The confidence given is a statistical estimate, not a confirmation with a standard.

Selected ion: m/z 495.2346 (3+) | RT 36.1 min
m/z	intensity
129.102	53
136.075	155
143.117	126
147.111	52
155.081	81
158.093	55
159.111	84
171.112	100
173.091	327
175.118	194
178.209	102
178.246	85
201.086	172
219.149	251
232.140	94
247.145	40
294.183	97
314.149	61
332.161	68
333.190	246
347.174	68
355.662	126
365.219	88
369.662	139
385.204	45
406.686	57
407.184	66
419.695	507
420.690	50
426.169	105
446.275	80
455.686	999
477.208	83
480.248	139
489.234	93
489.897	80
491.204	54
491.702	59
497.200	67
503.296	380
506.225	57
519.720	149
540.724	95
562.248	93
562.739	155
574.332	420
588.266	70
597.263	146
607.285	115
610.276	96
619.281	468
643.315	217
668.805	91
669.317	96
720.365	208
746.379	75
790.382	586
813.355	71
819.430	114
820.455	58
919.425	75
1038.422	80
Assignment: FVIGGPEGDAGLTGR, carrying a calcium ion in place of two protons (+37.947 Da) at an undetermined site
Assignment confidence: 90%
Observed mass: 1482.682 Da
Annotation: y13 2+ = 619.281, y6 = 574.332, y5 = 503.296, a2 = 219.149, y3 = 333.190, y1 = 175.118, y12 2+ = 562.739, y13-H2O 2+ = 610.276, y2 = 232.140, precursor-H2O 3+ = 489.234, y14 2+ = 668.805, y4 = 446.275, b11 = 1038.422, y8 = 746.379, y10-NH3 2+ = 497.200, y1-NH3 = 158.093, b2 = 247.145

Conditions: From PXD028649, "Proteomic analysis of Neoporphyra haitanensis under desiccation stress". Material from Pyropia haitanensis was analysed. Sample details: material: thalli; treatment: desiccation to 5% relative water content. Proteins were subjected to digestion with trypsin. Fragmentation by HCD; spectra measured on Orbitrap Fusion Lumos.